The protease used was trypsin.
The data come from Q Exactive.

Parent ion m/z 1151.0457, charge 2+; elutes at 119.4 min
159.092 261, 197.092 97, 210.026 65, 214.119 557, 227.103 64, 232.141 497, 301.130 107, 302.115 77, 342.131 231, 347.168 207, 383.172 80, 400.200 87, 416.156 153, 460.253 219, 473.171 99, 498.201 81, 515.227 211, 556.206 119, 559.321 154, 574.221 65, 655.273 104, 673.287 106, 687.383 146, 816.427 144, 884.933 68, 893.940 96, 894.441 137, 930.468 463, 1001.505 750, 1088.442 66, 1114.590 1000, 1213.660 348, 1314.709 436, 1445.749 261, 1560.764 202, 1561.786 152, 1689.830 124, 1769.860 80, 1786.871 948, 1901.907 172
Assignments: 232.141 = y2, 347.168 = y3, 460.253 = y4, 559.321 = y5, 687.383 = y6, 816.427 = y7, 930.468 = y8, 1001.505 = y9, 1114.590 = y10, 1213.660 = y11, 1314.709 = y12, 1445.749 = y13, 1560.764 = y14, 1689.830 = y15, 1786.871 = y16, 893.940 = y16++, 1901.907 = y17, 214.119 = b2, 400.200 = b3, 515.227 = b4, 1088.442 = b9, 1769.860 = y16-NH3, 884.933 = y16-H2O++, 197.092 = b2-NH3, 383.172 = b3-NH3, 498.201 = b4-NH3, 227.103 = int(PE), 301.130 = int(NW), 302.115 = int(WD), 342.131 = int(DPE), 416.156 = int(NWD), 473.171 = int(PEDM), 574.221 = int(PEDMT), 673.287 = int(PEDMTV), 159.092 = W immonium, 894.441 = y16++ 13C
Proposed sequence: VNWDPEDMTVLANEQVIDGR
Estimated confidence: 99%
PTMs: none
Molecular formula: C98H153N27O35S
Calculated monoisotopic mass: 2300.0743 Da
Mass error: +1.1 ppm
Backbone bonds with an ion: 17 of 19
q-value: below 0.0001
Precursor neutral mass: 2300.077 Da